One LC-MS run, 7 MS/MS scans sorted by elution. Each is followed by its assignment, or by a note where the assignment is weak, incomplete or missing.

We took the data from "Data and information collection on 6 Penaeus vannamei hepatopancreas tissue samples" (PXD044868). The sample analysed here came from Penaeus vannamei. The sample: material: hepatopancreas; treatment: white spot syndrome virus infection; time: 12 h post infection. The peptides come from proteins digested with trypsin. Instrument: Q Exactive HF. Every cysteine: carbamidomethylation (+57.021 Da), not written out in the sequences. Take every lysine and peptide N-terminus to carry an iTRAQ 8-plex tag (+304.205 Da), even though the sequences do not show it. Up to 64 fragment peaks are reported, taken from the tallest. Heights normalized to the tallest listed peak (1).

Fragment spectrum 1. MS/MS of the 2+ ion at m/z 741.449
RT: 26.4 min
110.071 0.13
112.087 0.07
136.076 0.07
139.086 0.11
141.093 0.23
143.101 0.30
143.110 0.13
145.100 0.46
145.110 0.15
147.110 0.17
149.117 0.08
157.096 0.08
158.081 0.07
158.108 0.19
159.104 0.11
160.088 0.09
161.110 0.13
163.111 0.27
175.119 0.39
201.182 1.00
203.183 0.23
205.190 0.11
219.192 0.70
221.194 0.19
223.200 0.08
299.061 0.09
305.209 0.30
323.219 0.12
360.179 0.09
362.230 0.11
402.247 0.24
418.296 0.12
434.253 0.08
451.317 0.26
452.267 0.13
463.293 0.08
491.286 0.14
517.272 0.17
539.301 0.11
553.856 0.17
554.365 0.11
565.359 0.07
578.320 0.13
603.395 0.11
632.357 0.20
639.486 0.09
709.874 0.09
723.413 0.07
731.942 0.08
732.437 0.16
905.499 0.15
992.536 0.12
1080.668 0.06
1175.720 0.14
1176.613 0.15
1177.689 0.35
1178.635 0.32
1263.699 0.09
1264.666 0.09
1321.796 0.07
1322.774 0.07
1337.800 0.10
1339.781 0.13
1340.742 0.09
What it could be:
1) LKDDLNR | uncertain, 50%
Peak assignments:
110.071 0.13 = unassigned
112.087 0.07 = imm R-NH3
136.076 0.07 = unassigned
139.086 0.11 = unassigned
141.093 0.23 = unassigned
143.101 0.30 = unassigned
143.110 0.13 = unassigned
145.100 0.46 = unassigned
145.110 0.15 = unassigned
147.110 0.17 = unassigned
149.117 0.08 = unassigned
157.096 0.08 = unassigned
158.081 0.07 = unassigned
158.108 0.19 = unassigned
159.104 0.11 = unassigned
160.088 0.09 = unassigned
161.110 0.13 = unassigned
163.111 0.27 = unassigned
175.119 0.39 = y1
201.182 1.00 = unassigned
203.183 0.23 = unassigned
205.190 0.11 = unassigned
219.192 0.70 = unassigned
221.194 0.19 = unassigned
223.200 0.08 = unassigned
299.061 0.09 = unassigned
305.209 0.30 = unassigned
323.219 0.12 = unassigned
360.179 0.09 = unassigned
362.230 0.11 = unassigned
402.247 0.24 = y3
418.296 0.12 = b1
434.253 0.08 = unassigned
451.317 0.26 = unassigned
452.267 0.13 = unassigned
463.293 0.08 = unassigned
491.286 0.14 = unassigned
517.272 0.17 = y4
539.301 0.11 = unassigned
553.856 0.17 = unassigned
554.365 0.11 = unassigned
565.359 0.07 = unassigned
578.320 0.13 = unassigned
603.395 0.11 = unassigned
632.357 0.20 = unassigned
639.486 0.09 = unassigned
709.874 0.09 = unassigned
723.413 0.07 = unassigned
731.942 0.08 = unassigned
732.437 0.16 = prec-H2O²⁺
905.499 0.15 = unassigned
992.536 0.12 = unassigned
1080.668 0.06 = b4
1175.720 0.14 = b5-H2O
1176.613 0.15 = unassigned
1177.689 0.35 = unassigned
1178.635 0.32 = unassigned
1263.699 0.09 = unassigned
1264.666 0.09 = unassigned
1321.796 0.07 = unassigned
1322.774 0.07 = unassigned
1337.800 0.10 = unassigned
1339.781 0.13 = unassigned
1340.742 0.09 = unassigned

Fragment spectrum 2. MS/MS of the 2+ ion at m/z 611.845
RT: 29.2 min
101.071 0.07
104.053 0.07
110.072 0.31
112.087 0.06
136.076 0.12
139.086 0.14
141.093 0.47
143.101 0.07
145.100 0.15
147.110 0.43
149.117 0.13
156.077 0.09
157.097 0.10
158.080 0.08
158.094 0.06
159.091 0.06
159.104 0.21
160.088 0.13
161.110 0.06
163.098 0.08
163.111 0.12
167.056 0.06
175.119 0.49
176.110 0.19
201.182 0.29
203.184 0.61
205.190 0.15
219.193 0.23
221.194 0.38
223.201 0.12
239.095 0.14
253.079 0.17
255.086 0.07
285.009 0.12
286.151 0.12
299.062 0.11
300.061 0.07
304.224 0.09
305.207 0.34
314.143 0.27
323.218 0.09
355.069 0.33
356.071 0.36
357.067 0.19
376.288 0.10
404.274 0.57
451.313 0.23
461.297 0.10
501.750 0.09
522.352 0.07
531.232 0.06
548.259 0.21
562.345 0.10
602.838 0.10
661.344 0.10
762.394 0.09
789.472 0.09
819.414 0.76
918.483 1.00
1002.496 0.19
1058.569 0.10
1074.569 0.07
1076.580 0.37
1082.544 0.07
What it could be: unidentified

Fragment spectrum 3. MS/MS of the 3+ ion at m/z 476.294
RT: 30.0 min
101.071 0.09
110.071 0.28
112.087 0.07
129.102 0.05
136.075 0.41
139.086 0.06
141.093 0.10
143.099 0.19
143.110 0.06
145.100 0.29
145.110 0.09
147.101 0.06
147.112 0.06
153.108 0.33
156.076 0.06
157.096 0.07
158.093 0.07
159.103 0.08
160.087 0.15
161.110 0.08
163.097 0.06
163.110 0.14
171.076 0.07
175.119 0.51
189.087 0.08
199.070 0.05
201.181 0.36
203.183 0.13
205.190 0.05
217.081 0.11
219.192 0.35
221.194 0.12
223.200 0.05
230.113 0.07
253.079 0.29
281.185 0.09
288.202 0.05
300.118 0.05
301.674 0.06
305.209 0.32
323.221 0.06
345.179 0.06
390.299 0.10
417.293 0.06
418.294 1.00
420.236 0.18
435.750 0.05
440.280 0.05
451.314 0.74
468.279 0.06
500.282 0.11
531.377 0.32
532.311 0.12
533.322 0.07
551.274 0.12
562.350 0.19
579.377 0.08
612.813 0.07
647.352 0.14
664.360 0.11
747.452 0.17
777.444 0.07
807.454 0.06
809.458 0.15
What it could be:
1) LITDTQK | probable, 85%
Calculated monoisotopic mass: 1425.8653 Da
Peak assignments:
101.071 0.09 = imm Q
110.071 0.28 = unassigned
112.087 0.07 = unassigned
129.102 0.05 = unassigned
136.075 0.41 = unassigned
139.086 0.06 = unassigned
141.093 0.10 = unassigned
143.099 0.19 = unassigned
143.110 0.06 = unassigned
145.100 0.29 = unassigned
145.110 0.09 = unassigned
147.101 0.06 = unassigned
147.112 0.06 = unassigned
153.108 0.33 = unassigned
156.076 0.06 = unassigned
157.096 0.07 = unassigned
158.093 0.07 = unassigned
159.103 0.08 = unassigned
160.087 0.15 = unassigned
161.110 0.08 = unassigned
163.097 0.06 = unassigned
163.110 0.14 = unassigned
171.076 0.07 = unassigned
175.119 0.51 = unassigned
189.087 0.08 = unassigned
199.070 0.05 = unassigned
201.181 0.36 = unassigned
203.183 0.13 = unassigned
205.190 0.05 = unassigned
217.081 0.11 = unassigned
219.192 0.35 = unassigned
221.194 0.12 = unassigned
223.200 0.05 = unassigned
230.113 0.07 = unassigned
253.079 0.29 = unassigned
281.185 0.09 = unassigned
288.202 0.05 = unassigned
300.118 0.05 = unassigned
301.674 0.06 = unassigned
305.209 0.32 = intact tag
323.221 0.06 = unassigned
345.179 0.06 = unassigned
390.299 0.10 = a1
417.293 0.06 = unassigned
418.294 1.00 = b1
420.236 0.18 = unassigned
435.750 0.05 = unassigned
440.280 0.05 = unassigned
451.314 0.74 = y1
468.279 0.06 = unassigned
500.282 0.11 = unassigned
531.377 0.32 = b2
532.311 0.12 = unassigned
533.322 0.07 = unassigned
551.274 0.12 = unassigned
562.350 0.19 = y2-NH3
579.377 0.08 = y2
612.813 0.07 = unassigned
647.352 0.14 = unassigned
664.360 0.11 = unassigned
747.452 0.17 = b4
777.444 0.07 = y4-H2O
807.454 0.06 = unassigned
809.458 0.15 = unassigned

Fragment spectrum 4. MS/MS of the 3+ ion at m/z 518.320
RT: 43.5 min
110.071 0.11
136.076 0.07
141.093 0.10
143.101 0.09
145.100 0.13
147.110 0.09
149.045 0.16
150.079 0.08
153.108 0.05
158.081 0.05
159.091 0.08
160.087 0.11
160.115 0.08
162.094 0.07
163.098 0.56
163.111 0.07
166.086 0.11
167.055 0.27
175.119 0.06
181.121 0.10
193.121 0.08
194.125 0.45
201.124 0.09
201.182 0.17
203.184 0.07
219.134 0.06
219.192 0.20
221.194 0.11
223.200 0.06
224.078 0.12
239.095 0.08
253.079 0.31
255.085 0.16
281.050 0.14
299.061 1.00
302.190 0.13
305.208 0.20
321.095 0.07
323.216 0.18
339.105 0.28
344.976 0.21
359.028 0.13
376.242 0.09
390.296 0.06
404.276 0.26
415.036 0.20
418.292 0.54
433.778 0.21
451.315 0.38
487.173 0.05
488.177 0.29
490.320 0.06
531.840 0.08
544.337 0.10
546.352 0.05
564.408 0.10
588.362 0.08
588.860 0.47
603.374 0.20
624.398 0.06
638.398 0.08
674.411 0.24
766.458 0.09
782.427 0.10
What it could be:
1) LQGAISDLK | probable, 95%
Calculated monoisotopic mass: 1551.9446 Da; Protein's organism: Penaeus vannamei
Peak assignments:
110.071 0.11 = unassigned
136.076 0.07 = unassigned
141.093 0.10 = unassigned
143.101 0.09 = unassigned
145.100 0.13 = unassigned
147.110 0.09 = unassigned
149.045 0.16 = unassigned
150.079 0.08 = unassigned
153.108 0.05 = unassigned
158.081 0.05 = unassigned
159.091 0.08 = unassigned
160.087 0.11 = unassigned
160.115 0.08 = unassigned
162.094 0.07 = unassigned
163.098 0.56 = unassigned
163.111 0.07 = unassigned
166.086 0.11 = unassigned
167.055 0.27 = unassigned
175.119 0.06 = unassigned
181.121 0.10 = unassigned
193.121 0.08 = unassigned
194.125 0.45 = unassigned
201.124 0.09 = unassigned
201.182 0.17 = unassigned
203.184 0.07 = unassigned
219.134 0.06 = unassigned
219.192 0.20 = unassigned
221.194 0.11 = unassigned
223.200 0.06 = unassigned
224.078 0.12 = unassigned
239.095 0.08 = unassigned
253.079 0.31 = unassigned
255.085 0.16 = unassigned
281.050 0.14 = unassigned
299.061 1.00 = unassigned
302.190 0.13 = unassigned
305.208 0.20 = unassigned
321.095 0.07 = unassigned
323.216 0.18 = unassigned
339.105 0.28 = unassigned
344.976 0.21 = unassigned
359.028 0.13 = unassigned
376.242 0.09 = unassigned
390.296 0.06 = a1
404.276 0.26 = unassigned
415.036 0.20 = unassigned
418.292 0.54 = b1
433.778 0.21 = unassigned
451.315 0.38 = y1
487.173 0.05 = unassigned
488.177 0.29 = unassigned
490.320 0.06 = unassigned
531.840 0.08 = unassigned
544.337 0.10 = unassigned
546.352 0.05 = b2
564.408 0.10 = unassigned
588.362 0.08 = unassigned
588.860 0.47 = unassigned
603.374 0.20 = b3
624.398 0.06 = unassigned
638.398 0.08 = unassigned
674.411 0.24 = b4
766.458 0.09 = y4
782.427 0.10 = unassigned

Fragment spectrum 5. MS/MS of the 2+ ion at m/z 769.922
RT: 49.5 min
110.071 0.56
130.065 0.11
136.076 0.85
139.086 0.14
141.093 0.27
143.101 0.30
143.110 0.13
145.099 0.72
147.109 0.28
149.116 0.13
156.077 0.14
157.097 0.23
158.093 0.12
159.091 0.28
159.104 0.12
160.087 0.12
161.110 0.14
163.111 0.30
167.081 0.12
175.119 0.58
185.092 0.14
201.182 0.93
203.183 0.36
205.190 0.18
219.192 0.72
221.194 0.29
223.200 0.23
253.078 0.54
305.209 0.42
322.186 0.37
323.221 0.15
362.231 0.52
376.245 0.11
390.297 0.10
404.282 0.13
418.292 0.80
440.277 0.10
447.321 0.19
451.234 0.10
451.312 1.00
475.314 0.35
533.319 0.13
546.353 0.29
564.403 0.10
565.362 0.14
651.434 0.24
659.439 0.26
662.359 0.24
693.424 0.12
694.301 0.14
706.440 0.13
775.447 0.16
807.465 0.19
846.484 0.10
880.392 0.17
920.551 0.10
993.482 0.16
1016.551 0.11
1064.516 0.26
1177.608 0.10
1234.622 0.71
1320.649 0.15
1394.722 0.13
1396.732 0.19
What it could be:
1) GIALWGGEEFR | favoured, 80%
Peak assignments:
110.071 0.56 = unassigned
130.065 0.11 = unassigned
136.076 0.85 = unassigned
139.086 0.14 = unassigned
141.093 0.27 = unassigned
143.101 0.30 = unassigned
143.110 0.13 = unassigned
145.099 0.72 = unassigned
147.109 0.28 = unassigned
149.116 0.13 = unassigned
156.077 0.14 = unassigned
157.097 0.23 = unassigned
158.093 0.12 = y1-NH3
159.091 0.28 = imm W
159.104 0.12 = unassigned
160.087 0.12 = unassigned
161.110 0.14 = unassigned
163.111 0.30 = unassigned
167.081 0.12 = unassigned
175.119 0.58 = y1
185.092 0.14 = unassigned
201.182 0.93 = unassigned
203.183 0.36 = unassigned
205.190 0.18 = unassigned
219.192 0.72 = unassigned
221.194 0.29 = unassigned
223.200 0.23 = unassigned
253.078 0.54 = unassigned
305.209 0.42 = unassigned
322.186 0.37 = y2
323.221 0.15 = unassigned
362.231 0.52 = b1
376.245 0.11 = unassigned
390.297 0.10 = unassigned
404.282 0.13 = unassigned
418.292 0.80 = unassigned
440.277 0.10 = unassigned
447.321 0.19 = a2
451.234 0.10 = y3
451.312 1.00 = unassigned
475.314 0.35 = b2
533.319 0.13 = unassigned
546.353 0.29 = b3
564.403 0.10 = unassigned
565.362 0.14 = unassigned
651.434 0.24 = unassigned
659.439 0.26 = b4
662.359 0.24 = unassigned
693.424 0.12 = unassigned
694.301 0.14 = unassigned
706.440 0.13 = unassigned
775.447 0.16 = unassigned
807.465 0.19 = unassigned
846.484 0.10 = unassigned
880.392 0.17 = y7
920.551 0.10 = unassigned
993.482 0.16 = y8
1016.551 0.11 = unassigned
1064.516 0.26 = y9
1177.608 0.10 = y10
1234.622 0.71 = unassigned
1320.649 0.15 = unassigned
1394.722 0.13 = unassigned
1396.732 0.19 = unassigned

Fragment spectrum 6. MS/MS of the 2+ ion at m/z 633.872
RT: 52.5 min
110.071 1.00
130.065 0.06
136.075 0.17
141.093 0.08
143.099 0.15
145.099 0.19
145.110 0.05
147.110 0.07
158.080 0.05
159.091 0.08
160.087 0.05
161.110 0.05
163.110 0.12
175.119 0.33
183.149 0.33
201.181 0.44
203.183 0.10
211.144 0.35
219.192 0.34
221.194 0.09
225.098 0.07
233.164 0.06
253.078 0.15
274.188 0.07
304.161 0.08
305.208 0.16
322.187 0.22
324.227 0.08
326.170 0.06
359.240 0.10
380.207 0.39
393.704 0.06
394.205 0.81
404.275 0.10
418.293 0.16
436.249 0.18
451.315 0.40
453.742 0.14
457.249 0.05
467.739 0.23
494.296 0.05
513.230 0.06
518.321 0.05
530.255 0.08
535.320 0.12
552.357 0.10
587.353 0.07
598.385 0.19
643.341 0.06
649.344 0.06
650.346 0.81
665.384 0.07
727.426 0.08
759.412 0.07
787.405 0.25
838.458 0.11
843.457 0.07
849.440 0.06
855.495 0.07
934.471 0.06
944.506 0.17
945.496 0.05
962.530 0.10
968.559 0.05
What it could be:
1) LFDIDAIR | outside chance, 35%
Peak assignments:
110.071 1.00 = unassigned
130.065 0.06 = unassigned
136.075 0.17 = unassigned
141.093 0.08 = unassigned
143.099 0.15 = unassigned
145.099 0.19 = unassigned
145.110 0.05 = unassigned
147.110 0.07 = unassigned
158.080 0.05 = unassigned
159.091 0.08 = unassigned
160.087 0.05 = unassigned
161.110 0.05 = unassigned
163.110 0.12 = unassigned
175.119 0.33 = y1
183.149 0.33 = unassigned
201.181 0.44 = unassigned
203.183 0.10 = unassigned
211.144 0.35 = unassigned
219.192 0.34 = unassigned
221.194 0.09 = unassigned
225.098 0.07 = unassigned
233.164 0.06 = unassigned
253.078 0.15 = unassigned
274.188 0.07 = unassigned
304.161 0.08 = unassigned
305.208 0.16 = unassigned
322.187 0.22 = unassigned
324.227 0.08 = unassigned
326.170 0.06 = unassigned
359.240 0.10 = y3
380.207 0.39 = unassigned
393.704 0.06 = unassigned
394.205 0.81 = unassigned
404.275 0.10 = unassigned
418.293 0.16 = b1
436.249 0.18 = unassigned
451.315 0.40 = unassigned
453.742 0.14 = unassigned
457.249 0.05 = y4-NH3
467.739 0.23 = unassigned
494.296 0.05 = unassigned
513.230 0.06 = unassigned
518.321 0.05 = unassigned
530.255 0.08 = unassigned
535.320 0.12 = unassigned
552.357 0.10 = unassigned
587.353 0.07 = y5
598.385 0.19 = unassigned
643.341 0.06 = unassigned
649.344 0.06 = unassigned
650.346 0.81 = unassigned
665.384 0.07 = unassigned
727.426 0.08 = unassigned
759.412 0.07 = unassigned
787.405 0.25 = unassigned
838.458 0.11 = unassigned
843.457 0.07 = unassigned
849.440 0.06 = y7
855.495 0.07 = unassigned
934.471 0.06 = unassigned
944.506 0.17 = unassigned
945.496 0.05 = unassigned
962.530 0.10 = unassigned
968.559 0.05 = unassigned

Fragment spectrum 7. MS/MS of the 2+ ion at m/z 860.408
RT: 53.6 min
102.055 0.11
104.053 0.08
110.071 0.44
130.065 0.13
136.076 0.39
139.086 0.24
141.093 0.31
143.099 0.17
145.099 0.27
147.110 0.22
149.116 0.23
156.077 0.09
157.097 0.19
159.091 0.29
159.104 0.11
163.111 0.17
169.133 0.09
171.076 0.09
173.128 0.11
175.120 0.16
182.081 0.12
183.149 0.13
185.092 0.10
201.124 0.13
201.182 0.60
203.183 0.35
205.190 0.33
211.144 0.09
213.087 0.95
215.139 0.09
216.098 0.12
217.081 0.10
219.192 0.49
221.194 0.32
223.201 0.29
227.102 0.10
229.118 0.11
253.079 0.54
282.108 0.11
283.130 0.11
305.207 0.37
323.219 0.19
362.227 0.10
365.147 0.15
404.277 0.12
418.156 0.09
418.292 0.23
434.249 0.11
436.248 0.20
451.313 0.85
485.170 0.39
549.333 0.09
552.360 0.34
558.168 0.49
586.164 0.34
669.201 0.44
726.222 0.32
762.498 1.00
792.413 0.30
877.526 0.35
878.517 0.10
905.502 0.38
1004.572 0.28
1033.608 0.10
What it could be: unknown